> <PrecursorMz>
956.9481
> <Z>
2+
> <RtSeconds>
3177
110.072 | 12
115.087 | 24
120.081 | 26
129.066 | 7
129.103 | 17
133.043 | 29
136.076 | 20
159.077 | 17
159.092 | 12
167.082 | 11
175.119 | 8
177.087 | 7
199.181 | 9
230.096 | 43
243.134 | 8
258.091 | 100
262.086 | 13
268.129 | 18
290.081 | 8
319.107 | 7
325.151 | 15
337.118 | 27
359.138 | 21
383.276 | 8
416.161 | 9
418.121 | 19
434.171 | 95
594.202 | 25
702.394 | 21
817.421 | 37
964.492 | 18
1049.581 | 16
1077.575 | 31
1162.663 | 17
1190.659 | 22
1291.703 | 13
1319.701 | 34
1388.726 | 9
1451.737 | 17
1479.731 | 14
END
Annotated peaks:
y2+ +TG: 177.087
y3+ +C[Carbamidomethyl]: 337.118
y4+ +P: 434.171
y5+ +C[Carbamidomethyl]: 594.202
b3+ +IIR: 383.276
b6+ +FGD: 702.394
b7+ +D: 817.421
b8+ +F: 964.492
b9+ +L: 1077.575
b10+ +L: 1190.659
b11+ +E: 1319.701
b12+ +C[Carbamidomethyl]: 1479.731
y2-H2O+: 159.077
y3-H2O+: 319.107
y4-H2O+: 416.161
a2+: 199.181
a9+: 1049.581
a10+: 1162.663
a11+: 1291.703
a12+: 1451.737
internal C[Carbamidomethyl]P-CO: 230.096
internal LE: 243.134
internal C[Carbamidomethyl]P: 258.091
internal C[Carbamidomethyl]T: 262.086
internal EC[Carbamidomethyl]: 290.081
internal PC[Carbamidomethyl]T: 359.138
internal C[Carbamidomethyl]PC[Carbamidomethyl]: 418.121
F immonium: 120.081
C(cam) immonium: 133.043
Best match: IIRFGDDFLLEC[Carbamidomethyl]PC[Carbamidomethyl]TG
Reliability: 99%
Alternative assignments: none
Chemical formula: C84H129N21O26S2 | Explained intensity: 82% | Backbone bonds with an ion: 10 of 15 | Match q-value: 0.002 | Observed mass: 1911.882 Da | Specificity: one end was not made by the enzyme

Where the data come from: Origin (species): Macrostomum lignano. Cleavage enzyme: trypsin. Data were collected with HCD fragmentation on Q Exactive.